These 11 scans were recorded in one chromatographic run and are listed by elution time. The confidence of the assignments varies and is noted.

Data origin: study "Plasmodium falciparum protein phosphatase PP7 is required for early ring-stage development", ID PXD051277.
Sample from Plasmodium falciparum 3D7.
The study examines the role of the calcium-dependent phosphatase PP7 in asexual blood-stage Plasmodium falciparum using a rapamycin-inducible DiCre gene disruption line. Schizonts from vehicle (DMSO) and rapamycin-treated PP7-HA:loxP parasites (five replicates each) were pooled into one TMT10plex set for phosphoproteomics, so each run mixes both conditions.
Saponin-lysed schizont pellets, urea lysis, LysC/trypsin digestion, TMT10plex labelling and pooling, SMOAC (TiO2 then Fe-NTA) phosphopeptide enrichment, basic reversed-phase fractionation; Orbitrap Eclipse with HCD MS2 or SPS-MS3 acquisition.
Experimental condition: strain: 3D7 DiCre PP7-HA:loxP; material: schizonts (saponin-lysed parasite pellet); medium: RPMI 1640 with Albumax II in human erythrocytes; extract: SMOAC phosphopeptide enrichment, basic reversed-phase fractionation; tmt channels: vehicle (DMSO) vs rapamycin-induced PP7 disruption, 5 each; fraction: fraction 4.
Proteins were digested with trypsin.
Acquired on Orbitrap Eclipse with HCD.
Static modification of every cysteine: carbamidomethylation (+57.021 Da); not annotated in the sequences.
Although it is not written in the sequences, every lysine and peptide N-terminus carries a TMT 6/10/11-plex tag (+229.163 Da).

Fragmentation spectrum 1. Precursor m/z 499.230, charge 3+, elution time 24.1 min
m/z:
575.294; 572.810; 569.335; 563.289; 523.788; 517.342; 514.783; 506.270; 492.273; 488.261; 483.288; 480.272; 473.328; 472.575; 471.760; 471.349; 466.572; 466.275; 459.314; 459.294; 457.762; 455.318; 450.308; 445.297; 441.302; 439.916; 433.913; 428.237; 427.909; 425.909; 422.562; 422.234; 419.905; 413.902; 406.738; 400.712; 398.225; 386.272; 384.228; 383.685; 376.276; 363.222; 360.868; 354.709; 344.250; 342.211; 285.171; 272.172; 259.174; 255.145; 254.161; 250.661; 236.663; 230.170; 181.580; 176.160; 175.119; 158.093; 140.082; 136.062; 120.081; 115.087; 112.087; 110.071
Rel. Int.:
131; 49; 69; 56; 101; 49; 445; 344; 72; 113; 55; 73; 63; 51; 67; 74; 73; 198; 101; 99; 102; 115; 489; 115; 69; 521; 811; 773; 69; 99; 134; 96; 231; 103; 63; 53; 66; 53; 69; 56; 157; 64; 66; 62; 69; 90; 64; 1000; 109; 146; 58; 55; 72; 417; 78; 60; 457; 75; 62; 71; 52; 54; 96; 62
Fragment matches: 272.172 -> y2+, 175.119 -> y1+, 230.170 -> intact tag, 255.145 -> y2-NH3+, 575.294 -> y5-H3PO4+, 488.261 -> y4-H3PO4+, 112.087 -> immonium R-NH3, 158.093 -> y1-NH3+, 480.272 -> b6-H3PO4++, 466.572 -> precursor-H3PO4+++, 569.335 -> b3-H3PO4+, 363.222 -> b4-H3PO4++, 285.171 -> b3-H3PO4++, 406.738 -> b5-H3PO4++, 254.161 -> y2-H2O+, 250.661 -> b2++, 483.288 -> b2-NH3+, 386.272 -> b1+, 120.081 -> immonium F
Top candidate: RNS(ph)RSFS(ph)PR (95%)
Mods: phosphorylation on S3 and phosphorylation on S7; Formula: C53[13C]4H97N20[15N]O22P2; Observed mass: 1494.668 Da

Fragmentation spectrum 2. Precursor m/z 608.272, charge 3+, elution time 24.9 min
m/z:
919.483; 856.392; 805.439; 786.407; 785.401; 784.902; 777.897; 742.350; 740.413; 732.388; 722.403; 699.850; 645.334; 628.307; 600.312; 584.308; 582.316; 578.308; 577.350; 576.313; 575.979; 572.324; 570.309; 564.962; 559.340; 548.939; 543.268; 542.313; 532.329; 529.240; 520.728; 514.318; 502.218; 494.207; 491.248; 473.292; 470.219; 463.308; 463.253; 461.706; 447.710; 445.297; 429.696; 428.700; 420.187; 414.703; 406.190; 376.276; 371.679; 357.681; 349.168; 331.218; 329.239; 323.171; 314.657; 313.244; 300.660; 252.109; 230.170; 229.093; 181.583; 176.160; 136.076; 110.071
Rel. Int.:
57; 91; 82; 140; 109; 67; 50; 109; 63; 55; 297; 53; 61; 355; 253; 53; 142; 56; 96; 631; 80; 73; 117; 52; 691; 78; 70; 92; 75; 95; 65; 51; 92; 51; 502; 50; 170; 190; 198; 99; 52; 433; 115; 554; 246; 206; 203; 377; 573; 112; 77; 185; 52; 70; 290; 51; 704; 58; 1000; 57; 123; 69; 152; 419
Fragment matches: 230.170 -> intact tag, 559.340 -> y3-H3PO4+, 371.679 -> b4++, 428.700 -> b5++, 491.248 -> b2+, 445.297 -> y2-H3PO4+, 110.071 -> immonium H, 376.276 -> y1+, 628.307 -> b3+, 722.403 -> y4-H3PO4+, 314.657 -> b3++, 600.312 -> a3+, 420.187 -> b5-NH3++, 463.253 -> a2+, 331.218 -> b1+, 136.076 -> immonium Y, 742.350 -> b4+, 502.218 -> b6++, 856.392 -> b5+, 252.109 -> internal-HN, 229.093 -> internal-NN
Top candidate: TCHNNM(ox)YNS(ph)K (95%)
Mods: oxidation on M6 and phosphorylation on S9; Formula: C66[13C]8H118N19[15N]2O26PS2; Observed mass: 1821.794 Da

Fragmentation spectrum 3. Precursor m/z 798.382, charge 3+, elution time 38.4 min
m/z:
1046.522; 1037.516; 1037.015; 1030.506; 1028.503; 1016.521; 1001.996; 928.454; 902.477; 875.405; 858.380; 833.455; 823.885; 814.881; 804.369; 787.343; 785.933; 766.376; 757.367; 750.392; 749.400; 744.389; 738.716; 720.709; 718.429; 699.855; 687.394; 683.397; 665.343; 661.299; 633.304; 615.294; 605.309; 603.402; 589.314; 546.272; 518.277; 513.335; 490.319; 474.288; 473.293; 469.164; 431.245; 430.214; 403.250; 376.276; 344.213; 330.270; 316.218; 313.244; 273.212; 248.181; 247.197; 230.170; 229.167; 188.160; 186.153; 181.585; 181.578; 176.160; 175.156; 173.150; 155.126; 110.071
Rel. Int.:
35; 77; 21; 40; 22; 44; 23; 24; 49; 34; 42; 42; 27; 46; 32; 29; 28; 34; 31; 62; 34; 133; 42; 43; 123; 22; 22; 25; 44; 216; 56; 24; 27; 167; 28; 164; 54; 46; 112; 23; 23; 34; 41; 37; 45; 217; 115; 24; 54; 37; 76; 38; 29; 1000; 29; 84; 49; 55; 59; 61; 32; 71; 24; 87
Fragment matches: 230.170 -> intact tag, 376.276 -> y1+, 661.299 -> b4+, 603.402 -> y3+, 546.272 -> b3+, 718.429 -> y4+, 344.213 -> b1+, 490.319 -> y2+, 633.304 -> a4+, 316.218 -> a1+, 518.277 -> a3+, 902.477 -> y6-H3PO4+, 403.250 -> a2+, 1016.521 -> y7-H3PO4+, 833.455 -> y5+, 858.380 -> b6-CH4SO+, 431.245 -> b2+, 473.293 -> y2-NH3+, 687.394 -> y8-H3PO4++
Top candidate: NSDDM(ox)NKNS(ph)DDLNK (99%)
Mods: oxidation on M5 and phosphorylation on S9; Formula: C85[13C]12H161N23[15N]3O39PS; Observed mass: 2392.124 Da

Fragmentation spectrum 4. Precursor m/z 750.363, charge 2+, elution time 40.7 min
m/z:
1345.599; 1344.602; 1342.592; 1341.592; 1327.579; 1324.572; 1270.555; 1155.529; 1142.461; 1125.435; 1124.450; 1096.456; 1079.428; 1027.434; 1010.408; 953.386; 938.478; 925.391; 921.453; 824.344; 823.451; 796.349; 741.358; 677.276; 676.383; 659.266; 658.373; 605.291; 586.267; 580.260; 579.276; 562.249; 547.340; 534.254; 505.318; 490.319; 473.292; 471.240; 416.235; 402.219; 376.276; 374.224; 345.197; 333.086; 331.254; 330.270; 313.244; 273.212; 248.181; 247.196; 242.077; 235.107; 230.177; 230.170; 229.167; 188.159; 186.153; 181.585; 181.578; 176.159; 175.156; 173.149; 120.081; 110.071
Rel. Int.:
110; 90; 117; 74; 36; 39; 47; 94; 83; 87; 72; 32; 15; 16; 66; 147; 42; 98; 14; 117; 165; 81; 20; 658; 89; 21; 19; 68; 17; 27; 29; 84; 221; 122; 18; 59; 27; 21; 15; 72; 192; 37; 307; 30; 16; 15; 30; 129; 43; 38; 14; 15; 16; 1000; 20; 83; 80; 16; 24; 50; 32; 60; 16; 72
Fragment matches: 230.170 -> intact tag, 677.276 -> b4+, 345.197 -> b1+, 547.340 -> y3+, 376.276 -> y1+, 823.451 -> y5+, 953.386 -> b6+, 534.254 -> a3+, 824.344 -> b5+, 925.391 -> a6+, 1155.529 -> y8+, 676.383 -> y4+, 562.249 -> b3+, 796.349 -> a5+, 402.219 -> b2+, 1124.450 -> b8+, 1010.408 -> b7+, 490.319 -> y2+, 938.478 -> y6+, 374.224 -> a2+, 1096.456 -> a8+, 333.086 -> internal-GCD, 473.292 -> y2-NH3+, 659.266 -> b4-H2O+, 741.358 -> precursor-H2O++, 658.373 -> y4-H2O+, 120.081 -> immonium F, 921.453 -> y6-NH3+
Top candidate: DGCDFEGNK (99%)
Mods: only the fixed ones; Formula: C57[13C]8H100N14[15N]2O22S; Observed mass: 1498.711 Da

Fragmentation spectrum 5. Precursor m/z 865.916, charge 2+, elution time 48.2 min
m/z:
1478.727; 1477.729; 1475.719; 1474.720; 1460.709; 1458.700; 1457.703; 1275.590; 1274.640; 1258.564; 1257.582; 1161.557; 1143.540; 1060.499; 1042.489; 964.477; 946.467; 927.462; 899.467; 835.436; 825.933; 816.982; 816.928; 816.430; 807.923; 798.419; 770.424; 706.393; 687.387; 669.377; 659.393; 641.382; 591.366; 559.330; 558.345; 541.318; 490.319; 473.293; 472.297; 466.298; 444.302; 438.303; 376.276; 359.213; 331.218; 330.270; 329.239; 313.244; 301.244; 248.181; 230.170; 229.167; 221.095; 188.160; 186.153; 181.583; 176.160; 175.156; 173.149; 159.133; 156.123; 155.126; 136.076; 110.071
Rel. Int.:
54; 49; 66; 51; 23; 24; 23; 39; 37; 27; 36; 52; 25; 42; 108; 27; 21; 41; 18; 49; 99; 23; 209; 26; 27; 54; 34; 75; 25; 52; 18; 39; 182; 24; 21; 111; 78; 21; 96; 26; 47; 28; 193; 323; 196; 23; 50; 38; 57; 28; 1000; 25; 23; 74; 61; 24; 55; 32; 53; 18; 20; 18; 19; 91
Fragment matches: 230.170 -> intact tag, 359.213 -> b1+, 816.928 -> precursor-H3PO4++, 331.218 -> a1+, 376.276 -> y1+, 591.366 -> y3+, 541.318 -> b3-H3PO4+, 1042.489 -> b7-H3PO4+, 472.297 -> b2+, 490.319 -> y2+, 706.393 -> y4+, 798.419 -> b5-H3PO4+, 1161.557 -> y8-H3PO4+, 669.377 -> b4-H3PO4+, 835.436 -> y5+, 444.302 -> a2+, 927.462 -> b6-H3PO4+, 1274.640 -> y9-H3PO4+, 1257.582 -> b9-H3PO4+, 964.477 -> y6+, 1143.540 -> b8-H3PO4+, 473.293 -> y2-NH3+, 946.467 -> y6-H2O+
Top candidate: ELS(ph)QEEDTNK (99%)
Mods: phosphorylation on S3; Formula: C63[13C]8H118N15[15N]2O30P; Observed mass: 1729.817 Da

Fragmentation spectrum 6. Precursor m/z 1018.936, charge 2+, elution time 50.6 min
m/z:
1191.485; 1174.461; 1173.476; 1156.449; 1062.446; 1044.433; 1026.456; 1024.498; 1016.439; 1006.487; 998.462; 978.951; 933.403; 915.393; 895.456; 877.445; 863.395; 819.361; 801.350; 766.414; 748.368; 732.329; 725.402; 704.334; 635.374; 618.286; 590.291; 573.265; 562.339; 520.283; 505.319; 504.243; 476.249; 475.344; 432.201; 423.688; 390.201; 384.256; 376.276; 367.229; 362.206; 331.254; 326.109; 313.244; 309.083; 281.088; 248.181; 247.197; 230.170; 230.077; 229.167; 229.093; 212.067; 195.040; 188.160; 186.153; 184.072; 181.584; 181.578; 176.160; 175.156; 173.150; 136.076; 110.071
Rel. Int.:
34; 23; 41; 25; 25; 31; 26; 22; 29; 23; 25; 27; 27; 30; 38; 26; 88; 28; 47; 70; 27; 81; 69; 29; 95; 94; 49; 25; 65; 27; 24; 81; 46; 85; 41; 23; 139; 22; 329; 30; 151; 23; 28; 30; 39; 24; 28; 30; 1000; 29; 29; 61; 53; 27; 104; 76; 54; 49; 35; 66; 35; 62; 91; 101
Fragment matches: 230.170 -> intact tag, 376.276 -> y1+, 362.206 -> a1+, 390.201 -> b1+, 635.374 -> y3+, 618.286 -> b3+, 475.344 -> y2+, 504.243 -> b2+, 732.329 -> b4+, 766.414 -> y4+, 590.291 -> a3+, 801.350 -> b5-H3PO4+, 476.249 -> a2+, 1173.476 -> b8-H3PO4+, 895.456 -> y5+, 1044.433 -> b7-H3PO4+, 915.393 -> b6-H3PO4+, 704.334 -> a4+, 877.445 -> y5-H2O+, 1006.487 -> y6-H2O+, 1024.498 -> y6+
Top candidate: CNNNS(ph)NEEMCVK (99%)
Mods: phosphorylation on S5; Formula: C71[13C]8H132N21[15N]2O31PS3; Observed mass: 2035.857 Da

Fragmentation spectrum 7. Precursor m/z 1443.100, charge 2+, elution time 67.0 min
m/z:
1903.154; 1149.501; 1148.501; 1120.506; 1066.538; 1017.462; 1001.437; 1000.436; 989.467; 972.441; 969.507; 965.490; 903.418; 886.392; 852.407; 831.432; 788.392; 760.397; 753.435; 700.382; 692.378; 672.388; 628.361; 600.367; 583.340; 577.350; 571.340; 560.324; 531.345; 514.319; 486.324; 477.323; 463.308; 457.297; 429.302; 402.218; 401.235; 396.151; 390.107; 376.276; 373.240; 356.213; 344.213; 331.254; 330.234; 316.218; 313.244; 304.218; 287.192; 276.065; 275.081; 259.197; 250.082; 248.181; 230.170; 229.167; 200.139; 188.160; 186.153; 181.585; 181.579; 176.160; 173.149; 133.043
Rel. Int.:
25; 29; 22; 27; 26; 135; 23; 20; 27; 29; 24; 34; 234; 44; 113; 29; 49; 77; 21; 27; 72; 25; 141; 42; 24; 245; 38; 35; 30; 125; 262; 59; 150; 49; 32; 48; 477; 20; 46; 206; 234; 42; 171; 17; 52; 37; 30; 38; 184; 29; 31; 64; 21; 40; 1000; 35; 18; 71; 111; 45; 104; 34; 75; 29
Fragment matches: 230.170 -> intact tag, 401.235 -> b2+, 486.324 -> a3+, 577.350 -> y3+, 373.240 -> a2+, 903.418 -> b6+, 376.276 -> y1+, 287.192 -> b1+, 463.308 -> y2+, 628.361 -> b4+, 1017.462 -> b7+, 514.319 -> b3+, 852.407 -> y5+, 760.397 -> a5+, 692.378 -> y4+, 259.197 -> a1+, 788.392 -> b5+, 390.107 -> internal-NCD, 886.392 -> b6-NH3+, 600.367 -> a4+, 560.324 -> y3-NH3+, 965.490 -> y6+, 275.081 -> internal-NC, 133.043 -> immonium C(cam), 1149.501 -> b8+ iso1, 276.065 -> internal-CD, 1120.506 -> a8+, 989.467 -> a7+, 1066.538 -> y7+, 1001.437 -> b7-NH3+ iso1, 1148.501 -> b8+, 1000.436 -> b7-NH3+
Top candidate: GNINCDNMTCES(ph)NTICDNSK (60%) or GNINCDNMT(ph)CESNTICDNSK (35%)
Observed mass: 2884.185 Da

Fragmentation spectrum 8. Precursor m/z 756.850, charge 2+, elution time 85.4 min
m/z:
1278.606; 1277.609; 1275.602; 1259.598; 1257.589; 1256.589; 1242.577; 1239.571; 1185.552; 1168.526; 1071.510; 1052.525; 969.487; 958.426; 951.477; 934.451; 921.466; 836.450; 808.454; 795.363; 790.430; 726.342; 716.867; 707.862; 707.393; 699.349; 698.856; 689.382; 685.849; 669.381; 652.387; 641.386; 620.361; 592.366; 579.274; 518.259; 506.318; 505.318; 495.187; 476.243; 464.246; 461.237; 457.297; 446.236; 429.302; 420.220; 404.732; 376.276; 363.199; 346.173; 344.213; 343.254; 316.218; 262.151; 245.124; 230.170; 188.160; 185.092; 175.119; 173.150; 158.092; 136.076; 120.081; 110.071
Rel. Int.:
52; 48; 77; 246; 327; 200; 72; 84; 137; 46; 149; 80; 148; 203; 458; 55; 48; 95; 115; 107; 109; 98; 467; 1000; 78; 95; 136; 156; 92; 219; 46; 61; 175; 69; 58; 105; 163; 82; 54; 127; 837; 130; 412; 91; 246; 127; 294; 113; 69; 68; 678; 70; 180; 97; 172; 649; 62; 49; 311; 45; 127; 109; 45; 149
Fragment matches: 707.862 -> precursor-H3PO4++, 464.246 -> y4+, 344.213 -> b1+, 230.170 -> intact tag, 951.477 -> b6-H3PO4+, 457.297 -> b2+, 175.119 -> y1+, 429.302 -> a2+, 958.426 -> y8-H3PO4+, 316.218 -> a1+, 620.361 -> b3+, 245.124 -> y2-NH3+, 689.382 -> b4-H3PO4+, 1071.510 -> y9-H3PO4+, 158.092 -> y1-NH3+, 136.076 -> immonium Y, 795.363 -> y7-H3PO4+, 726.342 -> y6+, 262.151 -> y2+, 836.450 -> b5-H3PO4+, 446.236 -> y4-H2O+, 1052.525 -> b7-H3PO4+, 363.199 -> y3+, 592.366 -> a3+, 346.173 -> y3-NH3+, 579.274 -> y5+, 120.081 -> immonium F
Top candidate: NLYS(ph)FDTTSR (99%)
Mods: phosphorylation on S4; Formula: C60[13C]4H99N15[15N]O24P; Observed mass: 1511.685 Da

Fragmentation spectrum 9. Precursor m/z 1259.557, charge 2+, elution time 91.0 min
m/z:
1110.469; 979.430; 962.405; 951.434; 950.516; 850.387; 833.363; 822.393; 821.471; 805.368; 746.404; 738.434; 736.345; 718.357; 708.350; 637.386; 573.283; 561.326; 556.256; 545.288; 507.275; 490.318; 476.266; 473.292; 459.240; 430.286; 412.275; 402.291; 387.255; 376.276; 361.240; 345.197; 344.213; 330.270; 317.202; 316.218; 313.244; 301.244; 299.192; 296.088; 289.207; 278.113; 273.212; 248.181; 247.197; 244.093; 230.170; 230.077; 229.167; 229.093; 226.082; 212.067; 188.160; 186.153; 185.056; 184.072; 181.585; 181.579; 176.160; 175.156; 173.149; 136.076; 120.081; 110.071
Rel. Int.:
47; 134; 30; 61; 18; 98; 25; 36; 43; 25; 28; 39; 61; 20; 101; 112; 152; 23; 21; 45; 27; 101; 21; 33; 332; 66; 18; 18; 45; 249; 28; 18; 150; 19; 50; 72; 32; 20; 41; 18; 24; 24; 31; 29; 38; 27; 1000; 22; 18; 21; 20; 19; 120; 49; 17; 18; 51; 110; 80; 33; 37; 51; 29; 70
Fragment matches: 230.170 -> intact tag, 459.240 -> b2+, 376.276 -> y1+, 573.283 -> b3+, 344.213 -> b1+, 979.430 -> b6+, 637.386 -> y3+, 490.318 -> y2+, 708.350 -> a4+, 850.387 -> b5+, 316.218 -> a1+, 951.434 -> a6+, 736.345 -> b4+, 136.076 -> immonium Y, 1110.469 -> b7+, 545.288 -> a3+, 821.471 -> y5-CH4SO+, 738.434 -> y4+, 822.393 -> a5+, 473.292 -> y2-NH3+, 962.405 -> b6-NH3+, 120.081 -> immonium F, 244.093 -> internal-NE, 833.363 -> b5-NH3+, 278.113 -> internal-NY, 230.077 -> internal-DN, 556.256 -> b3-NH3+, 226.082 -> internal-NE-H2O, 950.516 -> y6-CH4SO+
Top candidate: NDNYNEMLS(ph)NEM(ox)TFNK (95%)
Mods: phosphorylation on S9 and oxidation on M12; Formula: C97[13C]8H163N24[15N]2O39PS2; Observed mass: 2517.099 Da

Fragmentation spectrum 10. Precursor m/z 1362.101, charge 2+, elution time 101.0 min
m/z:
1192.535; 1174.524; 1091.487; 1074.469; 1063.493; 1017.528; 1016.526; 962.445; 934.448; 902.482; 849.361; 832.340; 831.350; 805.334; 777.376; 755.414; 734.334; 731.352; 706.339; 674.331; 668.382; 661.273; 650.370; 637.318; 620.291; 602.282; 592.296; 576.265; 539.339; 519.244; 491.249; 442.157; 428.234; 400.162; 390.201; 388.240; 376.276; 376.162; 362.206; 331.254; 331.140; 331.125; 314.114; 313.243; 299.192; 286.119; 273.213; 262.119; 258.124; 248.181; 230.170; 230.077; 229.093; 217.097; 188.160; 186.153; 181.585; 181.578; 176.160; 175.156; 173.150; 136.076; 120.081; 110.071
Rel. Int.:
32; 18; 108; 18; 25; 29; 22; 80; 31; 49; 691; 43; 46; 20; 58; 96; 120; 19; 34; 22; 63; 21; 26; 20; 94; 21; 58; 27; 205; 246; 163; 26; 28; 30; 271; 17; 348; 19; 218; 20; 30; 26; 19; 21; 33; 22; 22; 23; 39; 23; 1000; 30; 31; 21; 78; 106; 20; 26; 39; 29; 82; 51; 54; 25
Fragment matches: 230.170 -> intact tag, 849.361 -> b5+, 376.276 -> y1+, 390.201 -> b1+, 519.244 -> b2+, 362.206 -> a1+, 539.339 -> y2+, 491.249 -> a2+, 734.334 -> b4+, 1091.487 -> b7+, 755.414 -> y4+, 620.291 -> b3+, 962.445 -> b6+, 668.382 -> y3+, 592.296 -> a3+, 120.081 -> immonium F, 136.076 -> immonium Y, 902.482 -> y5+, 831.350 -> b5-H2O+, 832.340 -> b5-NH3+, 706.339 -> a4+, 1192.535 -> b8+, 934.448 -> a6+, 229.093 -> internal-NN, 230.077 -> internal-ND, 331.125 -> internal-TND, 650.370 -> y3-H2O+, 1063.493 -> a7+, 262.119 -> internal-FN, 1016.526 -> y6+, 602.282 -> b3-H2O+, 376.162 -> internal-FNN, 1174.524 -> b8-H2O+, 1074.469 -> b7-NH3+
Top candidate: CETNDIETSS(ph)FNNFSEYK (55%) or CETNDIETS(ph)SFNNFSEYK (40%)
Observed mass: 2722.187 Da

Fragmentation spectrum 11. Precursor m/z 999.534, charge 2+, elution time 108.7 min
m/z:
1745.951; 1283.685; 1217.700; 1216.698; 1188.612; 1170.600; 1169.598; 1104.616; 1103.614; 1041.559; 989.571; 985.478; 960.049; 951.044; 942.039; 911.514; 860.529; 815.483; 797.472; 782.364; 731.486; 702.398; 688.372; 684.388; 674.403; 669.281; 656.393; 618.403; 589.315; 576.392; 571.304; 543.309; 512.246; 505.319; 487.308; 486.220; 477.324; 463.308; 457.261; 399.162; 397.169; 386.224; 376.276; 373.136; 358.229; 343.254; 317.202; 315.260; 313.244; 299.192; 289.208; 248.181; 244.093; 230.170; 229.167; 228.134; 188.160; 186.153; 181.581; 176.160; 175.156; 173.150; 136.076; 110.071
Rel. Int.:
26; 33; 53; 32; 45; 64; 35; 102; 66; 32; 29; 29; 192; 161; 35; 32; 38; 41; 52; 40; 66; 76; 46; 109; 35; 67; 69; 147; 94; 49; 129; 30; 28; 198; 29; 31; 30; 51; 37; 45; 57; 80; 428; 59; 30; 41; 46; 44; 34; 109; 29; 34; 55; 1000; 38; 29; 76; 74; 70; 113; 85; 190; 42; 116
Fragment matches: 230.170 -> intact tag, 376.276 -> y1+, 505.319 -> y2+, 618.403 -> y3+, 571.304 -> b4-H3PO4+, 684.388 -> b5-H3PO4+, 386.224 -> b2-H3PO4+, 656.393 -> y9-H2O++, 669.281 -> b4+, 731.486 -> y4+, 1103.614 -> y7+, 373.136 -> internal-NEE, 397.169 -> b1+, 797.472 -> b6-H3PO4+, 782.364 -> b5+, 860.529 -> y5+, 457.261 -> b3-H3PO4+, 1169.598 -> b9-H3PO4+, 1216.698 -> y8+, 911.514 -> b7-H3PO4+, 486.220 -> internal-INEE, 543.309 -> y7-H2O++, 487.308 -> y2-H2O+, 989.571 -> y6+
Top candidate: S(ph)SANLINEEIIEK (65%) or SS(ph)ANLINEEIIEK (30%)
Observed mass: 1997.053 Da